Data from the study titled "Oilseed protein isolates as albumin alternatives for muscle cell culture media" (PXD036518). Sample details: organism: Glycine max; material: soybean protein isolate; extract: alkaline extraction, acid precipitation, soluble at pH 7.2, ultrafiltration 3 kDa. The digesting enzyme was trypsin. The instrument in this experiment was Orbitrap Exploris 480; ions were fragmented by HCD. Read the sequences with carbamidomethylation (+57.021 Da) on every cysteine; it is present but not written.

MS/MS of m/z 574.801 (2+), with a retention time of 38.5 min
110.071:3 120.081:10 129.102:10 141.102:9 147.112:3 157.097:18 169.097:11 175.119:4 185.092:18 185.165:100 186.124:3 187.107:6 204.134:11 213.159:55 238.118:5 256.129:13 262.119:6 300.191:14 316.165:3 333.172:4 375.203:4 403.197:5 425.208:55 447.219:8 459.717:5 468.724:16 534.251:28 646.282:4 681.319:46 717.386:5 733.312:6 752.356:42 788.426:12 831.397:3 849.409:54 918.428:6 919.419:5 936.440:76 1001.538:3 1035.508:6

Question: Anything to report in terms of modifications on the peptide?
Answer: None.

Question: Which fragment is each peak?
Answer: 185.165 [a2]; 936.440 [y9]; 213.159 [b2]; 425.208 [y8²⁺]; 849.409 [y8]; 681.319 [y6]; 752.356 [y7]; 534.251 [y5]; 185.092 [int SP]; 157.097 [int SP-CO]; 468.724 [y9²⁺]; 300.191 [b3]; 256.129 [int SPA]; 204.134 [y2]; 169.097 [int PA]; 129.102 [y1-H2O]; 120.081 [imm F]; 141.102 [int PA-CO]; 447.219 [y4]; 187.107 [y2-NH3]; 918.428 [y9-H2O]; 1035.508 [y10]; 403.197 [int SPAF]; 238.118 [int SPA-H2O]; 919.419 [y9-NH3]; 459.717 [y9-H2O²⁺]; 646.282 [int PAFSNE]; 186.124 [y2-H2O]; 831.397 [y8-H2O]; 316.165 [int PAF]; 147.112 [y1]

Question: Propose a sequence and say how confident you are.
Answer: LVSPAFSNEGK
Estimated confidence: 99%